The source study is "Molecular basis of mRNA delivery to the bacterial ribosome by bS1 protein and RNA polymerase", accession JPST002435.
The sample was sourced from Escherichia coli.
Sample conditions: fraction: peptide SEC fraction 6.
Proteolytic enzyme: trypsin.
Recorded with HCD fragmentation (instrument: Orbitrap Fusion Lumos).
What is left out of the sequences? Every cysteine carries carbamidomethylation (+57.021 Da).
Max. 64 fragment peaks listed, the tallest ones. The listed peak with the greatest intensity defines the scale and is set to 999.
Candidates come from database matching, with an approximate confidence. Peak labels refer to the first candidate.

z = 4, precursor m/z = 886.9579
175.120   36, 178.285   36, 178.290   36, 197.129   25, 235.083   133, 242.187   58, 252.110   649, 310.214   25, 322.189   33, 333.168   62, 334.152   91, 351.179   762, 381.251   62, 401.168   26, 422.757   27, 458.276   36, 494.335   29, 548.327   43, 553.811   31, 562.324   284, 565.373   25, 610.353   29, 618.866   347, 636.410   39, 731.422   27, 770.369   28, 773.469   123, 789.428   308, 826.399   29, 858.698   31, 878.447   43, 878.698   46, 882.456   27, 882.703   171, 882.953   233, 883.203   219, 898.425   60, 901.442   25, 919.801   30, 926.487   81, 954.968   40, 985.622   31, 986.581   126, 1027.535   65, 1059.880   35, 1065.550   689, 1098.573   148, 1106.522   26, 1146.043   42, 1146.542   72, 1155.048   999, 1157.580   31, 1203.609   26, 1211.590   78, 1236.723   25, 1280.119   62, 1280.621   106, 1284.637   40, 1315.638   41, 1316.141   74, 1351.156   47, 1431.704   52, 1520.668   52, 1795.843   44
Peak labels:
y1: 175.120
y2: 322.189
y6: 789.428
y7: 926.487
y8: 1027.535
y10: 1284.637
y11: 1431.704
y13²⁺: 826.399
y15: 1795.843
y15²⁺: 898.425
y16²⁺: 954.968
y19²⁺: 1106.522
y20²⁺: 1155.048
y20³⁺: 770.369
y21²⁺: 1211.590
y22²⁺: 1280.119
y23²⁺: 1315.638
y24²⁺: 1351.156
y29³⁺: 1065.550
y30³⁺: 1098.573
b2: 252.110
b3: 351.179
b7: 731.422
b8²⁺: 422.757
b9²⁺: 458.276
b10: 986.581
b11²⁺: 562.324
b12: 1236.723
b12²⁺: 618.866
y20-H2O²⁺: 1146.043
y20-NH3²⁺: 1146.542
b2-NH3: 235.083
b3-H2O: 333.168
b3-NH3: 334.152
b11-NH3²⁺: 553.811
b12-NH3²⁺: 610.353
precursor-H2O⁴⁺: 882.456
precursor-NH3⁴⁺: 882.703
internal VP: 197.129
internal PVL: 310.214
internal PVLA: 381.251
internal PSSE: 401.168
internal PVLAI: 494.335
internal PVLAIA: 565.373
precursor-NH3⁴⁺ iso1: 882.953
precursor-NH3⁴⁺ iso2: 883.203
y22²⁺ iso1: 1280.621
y23²⁺ iso1: 1316.141
Best hit: NHVPVLAIAAHIPSSEIGSGYFQETHPQELFR
Estimated confidence: 99%
Elemental formula: C161H242N44O47
Theoretical neutral mass: 3543.7899 Da
Error: +3.5 ppm
Source protein: Pyruvate dehydrogenase [ubiquinone] (poxB, P07003)
Protein's organism: Escherichia coli